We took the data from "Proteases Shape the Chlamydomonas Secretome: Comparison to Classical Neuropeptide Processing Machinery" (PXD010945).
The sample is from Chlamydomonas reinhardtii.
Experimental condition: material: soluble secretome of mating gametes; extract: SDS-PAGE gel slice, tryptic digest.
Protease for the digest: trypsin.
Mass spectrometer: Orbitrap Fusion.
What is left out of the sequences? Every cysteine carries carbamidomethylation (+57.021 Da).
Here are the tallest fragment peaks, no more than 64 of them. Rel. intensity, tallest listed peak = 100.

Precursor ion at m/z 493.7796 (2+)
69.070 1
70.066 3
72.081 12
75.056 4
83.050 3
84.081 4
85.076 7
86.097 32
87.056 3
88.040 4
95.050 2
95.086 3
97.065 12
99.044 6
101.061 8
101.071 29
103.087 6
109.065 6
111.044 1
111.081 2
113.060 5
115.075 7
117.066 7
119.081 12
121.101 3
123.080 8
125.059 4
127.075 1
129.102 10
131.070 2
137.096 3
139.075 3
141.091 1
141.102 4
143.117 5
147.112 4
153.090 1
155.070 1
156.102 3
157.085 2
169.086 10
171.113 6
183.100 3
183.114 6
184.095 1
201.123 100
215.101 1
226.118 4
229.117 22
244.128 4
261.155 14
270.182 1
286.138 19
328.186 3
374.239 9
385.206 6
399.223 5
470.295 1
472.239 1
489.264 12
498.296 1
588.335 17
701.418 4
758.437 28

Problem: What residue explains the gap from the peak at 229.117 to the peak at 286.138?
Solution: Gap 57.021: glycine (G), residue mass 57.021.

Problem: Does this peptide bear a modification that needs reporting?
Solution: Negative.

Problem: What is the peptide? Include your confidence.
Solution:
1. DLGLVDLNK	firm

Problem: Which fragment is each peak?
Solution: imm(V) = 72.081, imm(K-NH3) = 84.081, imm(L/I) = 86.097, imm(N) = 87.056, a1 = 88.040, y1-H2O = 129.102, internal-LG-CO = 143.117, y1 = 147.112, internal-LG = 171.113, a2 = 201.123, internal-VD = 215.101, b2 = 229.117, y2-NH3 = 244.128, y2 = 261.155, internal-GLV = 270.182, b3 = 286.138, internal-LVD = 328.186, y3 = 374.239, internal-GLVD = 385.206, b4 = 399.223, y4-NH3 = 472.239, y4 = 489.264, y5 = 588.335, y6 = 701.418, y7 = 758.437

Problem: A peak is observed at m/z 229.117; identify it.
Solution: Identity of m/z 229.117: b2 - the first 2 residues (DL), charge 1+.

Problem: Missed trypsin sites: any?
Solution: Missed cleavages: none.

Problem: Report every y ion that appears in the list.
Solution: y1, y2, y3, y4, y5, y6 and y7.